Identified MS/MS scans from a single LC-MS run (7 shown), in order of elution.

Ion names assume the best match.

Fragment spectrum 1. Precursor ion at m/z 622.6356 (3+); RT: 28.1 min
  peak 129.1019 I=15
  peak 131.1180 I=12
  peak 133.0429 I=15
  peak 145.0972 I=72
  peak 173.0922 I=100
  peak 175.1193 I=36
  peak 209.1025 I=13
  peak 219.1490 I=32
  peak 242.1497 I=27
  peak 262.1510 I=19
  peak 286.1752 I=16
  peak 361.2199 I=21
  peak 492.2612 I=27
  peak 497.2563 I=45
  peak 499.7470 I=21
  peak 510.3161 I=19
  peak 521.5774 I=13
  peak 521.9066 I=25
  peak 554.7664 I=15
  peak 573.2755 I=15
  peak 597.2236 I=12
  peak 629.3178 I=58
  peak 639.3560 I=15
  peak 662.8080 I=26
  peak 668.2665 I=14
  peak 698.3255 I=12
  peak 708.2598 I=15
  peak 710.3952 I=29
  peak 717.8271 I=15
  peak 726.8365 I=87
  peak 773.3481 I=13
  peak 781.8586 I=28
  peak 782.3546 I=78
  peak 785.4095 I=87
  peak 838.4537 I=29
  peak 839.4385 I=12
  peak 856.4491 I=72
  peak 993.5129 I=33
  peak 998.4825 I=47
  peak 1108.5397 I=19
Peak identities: 175.1193 [y1], 262.1510 [y2], 361.2199 [y3], 492.2612 [y4], 785.4095 [y7], 856.4491 [y8], 993.5129 [y9], 497.2563 [y9^2], 1108.5397 [y10], 554.7664 [y10^2], 662.8080 [y12^2], 698.3255 [y13^2], 726.8365 [y14^2], 173.0922 [b2], 286.1752 [b3], 717.8271 [y14-H2O^2], 781.8586 [y15-H2O^2], 782.3546 [y15-NH3^2], 145.0972 [a2], 209.1025 [int(HA)], 242.1497 [int(IQ)]
Plausible peptides:
  TAIQGASEDHAGVHMVSR | confident
Mods: none | Molecular formula: C76H124N26O27S | Calculated mass: 1864.8850 Da | Residues the ladder does not order: T1-A2, S7-E8, G12-H14
Probable co-eluting peptide: VFC(+57.02)QAEHVVR, charge 2, m/z 622.81; its peaks: 510.3161 [y4], 639.3560 [y5], 710.3952 [y6], 838.4537 [y7], 998.4825 [y8]

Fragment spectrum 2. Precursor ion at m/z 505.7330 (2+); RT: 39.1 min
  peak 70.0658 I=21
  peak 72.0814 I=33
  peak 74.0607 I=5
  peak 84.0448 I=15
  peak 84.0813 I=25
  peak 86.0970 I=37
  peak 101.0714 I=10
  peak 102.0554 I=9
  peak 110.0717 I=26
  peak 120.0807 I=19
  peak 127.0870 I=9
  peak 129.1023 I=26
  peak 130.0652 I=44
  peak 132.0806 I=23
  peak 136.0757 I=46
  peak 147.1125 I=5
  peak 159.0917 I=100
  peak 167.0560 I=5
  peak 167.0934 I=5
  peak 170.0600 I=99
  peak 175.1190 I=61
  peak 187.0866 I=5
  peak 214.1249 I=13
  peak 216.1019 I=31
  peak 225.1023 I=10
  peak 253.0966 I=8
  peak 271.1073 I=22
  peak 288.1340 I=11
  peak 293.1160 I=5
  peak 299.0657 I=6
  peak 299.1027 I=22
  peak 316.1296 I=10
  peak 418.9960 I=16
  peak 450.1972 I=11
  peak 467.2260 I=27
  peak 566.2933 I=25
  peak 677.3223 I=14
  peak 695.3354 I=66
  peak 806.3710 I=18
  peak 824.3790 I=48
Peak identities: 175.1190 [y1], 467.2260 [y3], 566.2933 [y4], 695.3354 [y5], 824.3790 [y6], 316.1296 [b2], 450.1972 [y3-NH3], 677.3223 [y5-H2O], 806.3710 [y6-H2O], 288.1340 [a2], 293.1160 [int(YE)], 72.0814 [imm V], 84.0448 [imm E-H2O], 102.0554 [imm E], 136.0757 [imm Y], 159.0917 [imm W]
Plausible peptides:
  WEEVYER | confident
Mods: none | Molecular formula: C46H63N11O15 | Calculated mass: 1009.4505 Da | Taxon: Dreissena polymorpha | Residues the ladder does not order: Y5-E6

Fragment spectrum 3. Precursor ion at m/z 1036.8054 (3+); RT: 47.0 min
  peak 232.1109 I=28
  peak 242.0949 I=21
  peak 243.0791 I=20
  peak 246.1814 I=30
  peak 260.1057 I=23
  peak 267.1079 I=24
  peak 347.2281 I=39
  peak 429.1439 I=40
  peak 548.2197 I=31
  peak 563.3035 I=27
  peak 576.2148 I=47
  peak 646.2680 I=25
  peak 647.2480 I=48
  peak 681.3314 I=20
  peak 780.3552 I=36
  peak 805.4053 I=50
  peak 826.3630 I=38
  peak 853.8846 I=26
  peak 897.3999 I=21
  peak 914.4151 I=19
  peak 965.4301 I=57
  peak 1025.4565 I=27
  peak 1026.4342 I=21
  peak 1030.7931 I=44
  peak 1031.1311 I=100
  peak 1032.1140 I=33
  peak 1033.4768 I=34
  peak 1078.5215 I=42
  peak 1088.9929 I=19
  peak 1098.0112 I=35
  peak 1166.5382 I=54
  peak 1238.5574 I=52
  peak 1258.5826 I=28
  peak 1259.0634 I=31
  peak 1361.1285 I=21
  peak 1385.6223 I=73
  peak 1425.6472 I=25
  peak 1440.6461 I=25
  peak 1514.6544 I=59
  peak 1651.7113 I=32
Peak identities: 246.1814 [y2], 347.2281 [y3], 563.3035 [y5], 805.4053 [y8], 965.4301 [y9], 1078.5215 [y10], 1238.5574 [y11], 1385.6223 [y12], 1514.6544 [y13], 1651.7113 [y14], 826.3630 [y14^2], 1033.4768 [y19^2], 1098.0112 [y20^2], 1166.5382 [y21^2], 1258.5826 [y23^2], 260.1057 [b2], 914.4151 [b8], 1088.9929 [y20-H2O^2], 242.0949 [b2-H2O], 243.0791 [b2-NH3], 429.1439 [b4-NH3], 576.2148 [b5-NH3], 646.2680 [b6-H2O], 647.2480 [b6-NH3], 897.3999 [b8-NH3], 1025.4565 [b9-H2O], 1026.4342 [b9-NH3], 1440.6461 [b14-NH3], 853.8846 [b16-NH3^2], 232.1109 [a2], 1030.7931 [parent-H2O^3], 1031.1311 [parent-NH3^3], 267.1079 [int(HE)]
Plausible peptides:
  QMEGFALHEGTGAKHEFC(+57.02)LC(+57.02)GGQSETVK | confident
Mods: carbamidomethylation on C18 and carbamidomethylation on C20 | Molecular formula: C131H202N38O44S3 | Calculated mass: 3107.3899 Da | Residues the ladder does not order: Q1-M2, E3-F5, A6-L7, G10-K14, G21-Q23, S24-E25, V27-K28

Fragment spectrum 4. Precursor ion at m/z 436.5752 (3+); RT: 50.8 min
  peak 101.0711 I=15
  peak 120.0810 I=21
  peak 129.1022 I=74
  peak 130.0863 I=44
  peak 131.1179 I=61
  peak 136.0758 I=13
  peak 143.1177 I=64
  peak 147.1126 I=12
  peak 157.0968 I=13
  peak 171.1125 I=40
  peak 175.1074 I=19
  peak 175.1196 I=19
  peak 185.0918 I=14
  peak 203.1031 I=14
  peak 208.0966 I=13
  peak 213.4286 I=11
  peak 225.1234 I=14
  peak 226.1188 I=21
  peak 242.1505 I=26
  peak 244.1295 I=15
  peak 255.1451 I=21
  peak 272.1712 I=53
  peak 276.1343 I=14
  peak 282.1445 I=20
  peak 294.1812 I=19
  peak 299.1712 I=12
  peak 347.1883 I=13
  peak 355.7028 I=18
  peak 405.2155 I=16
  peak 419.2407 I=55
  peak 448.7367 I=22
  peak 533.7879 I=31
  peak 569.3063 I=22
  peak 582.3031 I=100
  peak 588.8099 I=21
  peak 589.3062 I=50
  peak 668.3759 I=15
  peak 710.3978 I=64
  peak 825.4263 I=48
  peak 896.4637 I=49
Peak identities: 175.1196 [y1], 272.1712 [y2], 419.2407 [y3], 582.3031 [y4], 710.3978 [y5], 355.7028 [y5^2], 825.4263 [y6], 896.4637 [y7], 448.7367 [y7^2], 533.7879 [y9^2], 242.1505 [b2], 299.1712 [b3], 255.1451 [y2-NH3], 347.1883 [y5-NH3^2], 588.8099 [y10-H2O^2], 589.3062 [y10-NH3^2], 225.1234 [b2-NH3], 282.1445 [b3-NH3], 143.1177 [int(GL-CO)], 171.1125 [int(GL)], 244.1295 [int(DK)], 101.0711 [imm Q], 120.0810 [imm F], 136.0758 [imm Y]
Plausible peptides:
  LQGLADKYFPR | confident
Mods: none | Molecular formula: C61H94N16O16 | Calculated mass: 1306.7034 Da | Taxon: Dreissena polymorpha | Residues the ladder does not order: L1-Q2

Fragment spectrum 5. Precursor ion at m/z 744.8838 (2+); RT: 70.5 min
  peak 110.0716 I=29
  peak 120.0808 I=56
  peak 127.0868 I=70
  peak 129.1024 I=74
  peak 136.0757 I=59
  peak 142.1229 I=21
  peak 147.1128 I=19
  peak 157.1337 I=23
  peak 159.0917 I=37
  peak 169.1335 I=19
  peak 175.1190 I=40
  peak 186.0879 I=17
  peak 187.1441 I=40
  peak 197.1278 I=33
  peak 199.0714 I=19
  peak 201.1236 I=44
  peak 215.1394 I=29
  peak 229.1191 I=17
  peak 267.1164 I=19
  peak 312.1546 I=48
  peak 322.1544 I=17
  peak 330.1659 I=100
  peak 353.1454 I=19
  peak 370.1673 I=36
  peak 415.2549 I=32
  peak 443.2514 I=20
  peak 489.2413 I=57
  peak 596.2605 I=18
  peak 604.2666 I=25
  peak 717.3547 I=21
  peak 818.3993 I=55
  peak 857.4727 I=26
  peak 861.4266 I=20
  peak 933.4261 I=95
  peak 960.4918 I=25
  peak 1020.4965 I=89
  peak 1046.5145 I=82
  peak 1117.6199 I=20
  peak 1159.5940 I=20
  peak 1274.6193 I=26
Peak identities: 175.1190 [y1], 489.2413 [y4], 604.2666 [y5], 717.3547 [y6], 818.3993 [y7], 933.4261 [y8], 1046.5145 [y9], 1159.5940 [y10], 1274.6193 [y11], 215.1394 [b2], 330.1659 [b3], 443.2514 [b4], 197.1278 [b2-H2O], 312.1546 [b3-H2O], 187.1441 [a2], 415.2549 [a4], 186.0879 [int(AN)], 201.1236 [int(DI-CO)], 229.1191 [int(DI)]
Plausible peptides:
  ITDIIDTLDANER | confident
Mods: none | Molecular formula: C62H105N17O25 | Calculated mass: 1487.7468 Da | Taxon: Dreissena polymorpha | Residues the ladder does not order: I1-T2, A10-E12

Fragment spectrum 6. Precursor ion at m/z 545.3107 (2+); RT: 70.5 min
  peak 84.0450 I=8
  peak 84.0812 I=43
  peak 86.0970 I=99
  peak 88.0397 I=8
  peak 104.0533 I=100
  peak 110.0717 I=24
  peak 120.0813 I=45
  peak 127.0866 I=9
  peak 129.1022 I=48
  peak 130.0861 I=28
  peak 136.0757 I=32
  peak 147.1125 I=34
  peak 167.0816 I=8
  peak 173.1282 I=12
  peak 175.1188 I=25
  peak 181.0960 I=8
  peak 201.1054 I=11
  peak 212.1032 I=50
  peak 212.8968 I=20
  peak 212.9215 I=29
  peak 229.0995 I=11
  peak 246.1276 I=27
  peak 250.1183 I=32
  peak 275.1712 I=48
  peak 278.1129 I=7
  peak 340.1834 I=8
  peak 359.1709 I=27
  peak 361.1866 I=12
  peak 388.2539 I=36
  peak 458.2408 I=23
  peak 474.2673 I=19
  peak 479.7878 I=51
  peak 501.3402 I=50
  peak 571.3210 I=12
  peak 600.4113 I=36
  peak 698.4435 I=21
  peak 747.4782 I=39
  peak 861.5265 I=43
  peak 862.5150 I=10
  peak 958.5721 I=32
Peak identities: 147.1125 [y1], 275.1712 [y3], 388.2539 [y4], 501.3402 [y5], 600.4113 [y6], 747.4782 [y7], 861.5265 [y8], 958.5721 [y9], 479.7878 [y9^2], 229.0995 [b2], 129.1022 [y1-H2O], 130.0861 [y1-NH3], 201.1054 [a2], 212.1032 [int(PN)], 359.1709 [int(PNF)], 361.1866 [int(NFV)], 458.2408 [int(PNFV)], 474.2673 [int(NFVL)], 571.3210 [int(PNFVL)], 84.0812 [imm K-NH3], 86.0970 [imm L/I], 104.0533 [imm M], 120.0813 [imm F]
Plausible peptides:
  MPNFVLIGAK | confident
Mods: none | Molecular formula: C51H84N12O12S | Calculated mass: 1088.6052 Da | Taxon: Dreissena polymorpha | Residues the ladder does not order: G8-A9

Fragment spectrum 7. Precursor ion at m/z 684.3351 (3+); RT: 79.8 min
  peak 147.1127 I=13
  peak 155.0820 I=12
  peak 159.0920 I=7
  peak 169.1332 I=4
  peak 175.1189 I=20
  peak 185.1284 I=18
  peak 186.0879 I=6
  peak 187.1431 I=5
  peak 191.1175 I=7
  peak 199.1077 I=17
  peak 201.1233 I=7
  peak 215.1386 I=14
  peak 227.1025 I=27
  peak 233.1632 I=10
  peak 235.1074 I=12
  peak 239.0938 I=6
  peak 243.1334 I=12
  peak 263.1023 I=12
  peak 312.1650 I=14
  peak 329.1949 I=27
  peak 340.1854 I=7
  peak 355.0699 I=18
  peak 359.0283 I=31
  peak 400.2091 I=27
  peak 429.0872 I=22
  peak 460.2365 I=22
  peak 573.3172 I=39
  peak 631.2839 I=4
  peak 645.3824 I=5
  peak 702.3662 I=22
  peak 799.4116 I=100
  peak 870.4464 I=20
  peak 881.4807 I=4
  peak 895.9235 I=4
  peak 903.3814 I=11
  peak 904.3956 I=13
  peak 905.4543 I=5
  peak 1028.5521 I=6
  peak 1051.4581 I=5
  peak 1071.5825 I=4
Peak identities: 175.1189 [y1], 329.1949 [y3], 460.2365 [y4], 573.3172 [y5], 702.3662 [y6], 799.4116 [y7], 400.2091 [y7^2], 870.4464 [y8], 312.1650 [y3-NH3], 631.2839 [b6-NH3], 903.3814 [b9-H2O], 155.0820 [int(PG)], 185.1284 [int(IA)], 199.1077 [int(PE-CO)], 215.1386 [int(IE-CO)], 227.1025 [int(PE)], 235.1074 [int(SF)], 243.1334 [int(IE)], 340.1854 [int(PEL)]
Plausible peptides:
  FGNTDIEGSFIAPELMPGR | fairly confident
Mods: none | Molecular formula: C91H139N23O29S | Calculated mass: 2049.9830 Da | Taxon: Dreissena polymorpha | Residues the ladder does not order: F1-I11, P17-G18

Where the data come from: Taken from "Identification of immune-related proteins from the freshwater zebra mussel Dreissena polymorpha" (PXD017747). The sample was taken from Dreissena polymorpha. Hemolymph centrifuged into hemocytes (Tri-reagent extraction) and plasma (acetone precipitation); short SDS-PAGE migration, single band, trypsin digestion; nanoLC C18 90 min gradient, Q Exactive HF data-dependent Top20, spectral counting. Digestion of the proteins employed trypsin. Acquisition was done on Q Exactive HF.